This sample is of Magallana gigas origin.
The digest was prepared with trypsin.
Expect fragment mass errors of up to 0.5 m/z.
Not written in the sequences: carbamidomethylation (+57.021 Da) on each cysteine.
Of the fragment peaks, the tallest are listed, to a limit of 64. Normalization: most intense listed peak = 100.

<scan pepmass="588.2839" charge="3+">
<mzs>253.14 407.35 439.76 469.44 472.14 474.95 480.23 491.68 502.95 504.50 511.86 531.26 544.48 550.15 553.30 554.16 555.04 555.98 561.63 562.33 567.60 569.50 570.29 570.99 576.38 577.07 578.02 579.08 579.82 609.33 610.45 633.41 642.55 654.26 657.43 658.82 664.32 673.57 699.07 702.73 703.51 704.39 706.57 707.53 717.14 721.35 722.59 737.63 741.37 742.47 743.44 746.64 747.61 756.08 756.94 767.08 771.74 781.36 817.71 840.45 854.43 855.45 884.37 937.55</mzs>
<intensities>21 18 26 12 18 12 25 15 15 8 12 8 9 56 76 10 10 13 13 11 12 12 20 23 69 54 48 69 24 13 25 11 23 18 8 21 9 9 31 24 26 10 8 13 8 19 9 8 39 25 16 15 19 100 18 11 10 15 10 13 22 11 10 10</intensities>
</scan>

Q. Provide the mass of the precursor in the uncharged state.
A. Subtract 1.00728 from the m/z and multiply the result by 3: 1761.830 Da.

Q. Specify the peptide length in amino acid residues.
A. Peptide length = 15 residues.

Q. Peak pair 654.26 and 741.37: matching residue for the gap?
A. Subtraction gives 87.11, which matches the residue mass of serine (S) (87.03).

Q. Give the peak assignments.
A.
756.08: y13 2+
550.15: y14 3+
741.37: y6
699.07: y12 2+
480.23: b4
642.55: y11 2+
854.43: y7
253.14: b2
654.26: y5
781.36: b7
609.33: b5
511.86: b9 2+
855.45: y7 13C

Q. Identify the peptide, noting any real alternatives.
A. DHNIEGDKLSWSAYK (0.99)

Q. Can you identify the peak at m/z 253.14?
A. The peak at m/z 253.14 belongs to b2, i.e. the first 2 residues (DH), charge 1+.